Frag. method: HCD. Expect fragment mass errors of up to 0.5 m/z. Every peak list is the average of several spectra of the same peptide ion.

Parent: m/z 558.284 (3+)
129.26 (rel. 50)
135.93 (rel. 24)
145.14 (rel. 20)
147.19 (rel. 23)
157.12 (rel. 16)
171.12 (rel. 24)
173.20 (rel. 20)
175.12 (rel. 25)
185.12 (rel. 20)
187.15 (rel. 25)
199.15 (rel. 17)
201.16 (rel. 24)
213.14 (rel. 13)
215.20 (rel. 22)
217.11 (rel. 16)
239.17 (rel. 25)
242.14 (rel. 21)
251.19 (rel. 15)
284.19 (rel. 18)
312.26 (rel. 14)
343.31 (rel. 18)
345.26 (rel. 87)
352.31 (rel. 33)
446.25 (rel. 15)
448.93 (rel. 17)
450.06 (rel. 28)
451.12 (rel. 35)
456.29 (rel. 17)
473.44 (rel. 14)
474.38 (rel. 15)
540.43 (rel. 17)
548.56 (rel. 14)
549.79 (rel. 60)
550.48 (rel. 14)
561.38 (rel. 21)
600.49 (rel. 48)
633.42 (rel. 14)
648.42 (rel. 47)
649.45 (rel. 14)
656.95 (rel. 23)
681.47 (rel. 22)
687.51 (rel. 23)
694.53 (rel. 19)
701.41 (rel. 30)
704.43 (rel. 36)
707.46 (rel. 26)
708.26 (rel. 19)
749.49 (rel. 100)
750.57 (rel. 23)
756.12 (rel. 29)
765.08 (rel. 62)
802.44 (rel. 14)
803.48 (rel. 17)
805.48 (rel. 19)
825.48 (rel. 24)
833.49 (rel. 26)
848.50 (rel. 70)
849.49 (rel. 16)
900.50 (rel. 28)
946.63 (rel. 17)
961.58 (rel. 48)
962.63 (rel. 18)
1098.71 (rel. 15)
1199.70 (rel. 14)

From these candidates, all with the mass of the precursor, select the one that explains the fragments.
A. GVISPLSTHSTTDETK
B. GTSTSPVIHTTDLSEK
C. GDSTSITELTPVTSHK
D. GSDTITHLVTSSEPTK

Best fit: D

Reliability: 0.99
Fragment ions: 749.49 [y7] | 345.26 [y3] | 848.50 [y8] | 765.08 [y14++] | 549.79 [y10++] | 129.26 [y1-H2O] | 961.58 [y9] | 600.49 [y11++ or b12++] | 648.42 [y6] | 704.43 [b14-H2O++] | 756.12 [y14-H2O++] | 707.46 [y13++] | 825.48 [b8] | 147.19 [y1] | 656.95 [y12++] | 750.57 [y7 iso1] | 561.38 [y5] | 242.14 [b3-H2O] | 145.14 [b2] | 173.20 [y3++] | 962.63 [y9 iso1] | 456.29 [b5-H2O or y4-H2O] | 849.49 [y8 iso1] | 1098.71 [y10] | 474.38 [y4] | 446.25 [a5] | 649.45 [y6 iso1] | 1199.70 [y11 or b12]